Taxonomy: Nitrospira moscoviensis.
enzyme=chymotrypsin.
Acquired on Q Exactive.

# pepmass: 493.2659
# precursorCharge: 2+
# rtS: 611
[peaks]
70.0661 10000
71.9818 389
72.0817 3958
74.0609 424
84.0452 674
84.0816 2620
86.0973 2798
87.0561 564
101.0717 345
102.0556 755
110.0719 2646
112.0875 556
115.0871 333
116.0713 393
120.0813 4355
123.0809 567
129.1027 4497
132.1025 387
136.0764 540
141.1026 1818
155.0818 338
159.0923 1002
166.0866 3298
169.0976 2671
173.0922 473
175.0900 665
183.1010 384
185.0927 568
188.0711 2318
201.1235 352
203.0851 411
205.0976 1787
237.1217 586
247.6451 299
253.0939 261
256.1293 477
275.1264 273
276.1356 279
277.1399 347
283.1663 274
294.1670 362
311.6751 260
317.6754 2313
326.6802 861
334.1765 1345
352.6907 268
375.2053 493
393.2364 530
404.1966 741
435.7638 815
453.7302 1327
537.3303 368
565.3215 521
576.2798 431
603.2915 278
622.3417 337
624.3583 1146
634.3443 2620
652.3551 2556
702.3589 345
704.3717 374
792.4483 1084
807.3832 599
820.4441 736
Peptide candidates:
- RHVTASPAF - 99%
Theoretical neutral mass: 984.5141 Da
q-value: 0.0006
Neutral mass: 984.517 Da
Residues whose order the peaks leave open: R1-H2
Assigned peaks: 166.0866 [y1+]; 237.1217 [y2+]; 334.1765 [y3+]; 294.1670 [b2+]; 393.2364 [b3+]; 247.6451 [b4++]; 565.3215 [b5+]; 283.1663 [b5++]; 652.3551 [b6+]; 326.6802 [b6++]; 375.2053 [b7++]; 820.4441 [b8+]; 277.1399 [b2-NH3+]; 634.3443 [b6-H2O+]; 317.6754 [b6-H2O++]; 537.3303 [a5+]; 624.3583 [a6+]; 792.4483 [a8+]; 141.1026 [int PA-CO]; 155.0818 [int TA-H2O]; 169.0976 [int PA]; 173.0922 [int TA]; 185.0927 [int SP]; 201.1235 [int VT]; 256.1293 [int ASP]; 70.0661 [P immonium]; 72.0817 [V immonium]; 74.0609 [T immonium]; 110.0719 [H immonium]; 112.0875 [R-NH3 immonium]; 120.0813 [F immonium]